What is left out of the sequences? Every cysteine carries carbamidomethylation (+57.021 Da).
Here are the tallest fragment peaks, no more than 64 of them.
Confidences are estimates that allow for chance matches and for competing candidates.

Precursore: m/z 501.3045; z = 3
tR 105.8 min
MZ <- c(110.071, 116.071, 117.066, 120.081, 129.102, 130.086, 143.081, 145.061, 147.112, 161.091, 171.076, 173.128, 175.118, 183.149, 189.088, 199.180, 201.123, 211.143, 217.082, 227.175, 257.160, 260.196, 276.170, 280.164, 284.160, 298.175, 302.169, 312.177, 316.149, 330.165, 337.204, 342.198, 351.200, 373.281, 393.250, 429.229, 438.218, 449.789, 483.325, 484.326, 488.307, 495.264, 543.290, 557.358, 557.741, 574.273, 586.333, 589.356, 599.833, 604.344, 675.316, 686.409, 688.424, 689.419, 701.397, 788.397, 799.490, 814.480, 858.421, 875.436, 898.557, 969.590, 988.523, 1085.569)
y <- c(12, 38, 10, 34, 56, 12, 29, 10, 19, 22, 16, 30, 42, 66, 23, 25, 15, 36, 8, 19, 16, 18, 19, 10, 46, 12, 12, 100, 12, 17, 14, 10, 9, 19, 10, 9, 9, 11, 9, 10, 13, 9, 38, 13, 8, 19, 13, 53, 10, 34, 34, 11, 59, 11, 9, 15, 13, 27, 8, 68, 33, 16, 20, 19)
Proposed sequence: SGIFKAPIVTDILK
How sure: near certain, 99%
Formula: C71H120N16O19; Explained intensity: 34%; Backbone bonds with an ion: 10 of 13; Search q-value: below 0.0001; Taxon: Bacillus atrophaeus; Residues the ladder does not order: S1-G2, I3-K5
Fragment assignments:
m/z 147.112: y1
m/z 260.196: y2
m/z 373.281: y3
m/z 488.307: y4
m/z 589.356: y5
m/z 688.424: y6
m/z 898.557: y8
m/z 449.789: y8++
m/z 969.590: y9
m/z 145.061: b2
m/z 604.344: b6
m/z 701.397: b7
m/z 351.200: b7++
m/z 814.480: b8
m/z 129.102: y1-H2O
m/z 130.086: y1-NH3
m/z 586.333: b6-H2O
m/z 342.198: b7-H2O++
m/z 117.066: a2
m/z 316.149: internal VTD
m/z 330.165: internal TDI
m/z 120.081: imm F
Likely also present: STILPLSLTFDHR, charge 3, m/z 500.61; its peaks: y1 175.118, b2 189.088, b3 302.169, y2 312.177, y4 574.273, y5 675.316, y7 875.436, y8 988.523, y9 1085.569

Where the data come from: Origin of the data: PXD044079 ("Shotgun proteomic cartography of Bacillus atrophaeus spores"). This one is from Bacillus atrophaeus ATCC 9372. The sample: strain: ATCC 9372; material: spores; extract: SDS-PAGE single band, trypsin digest. Digest: trypsin. Note that the instrument was Q Exactive HF.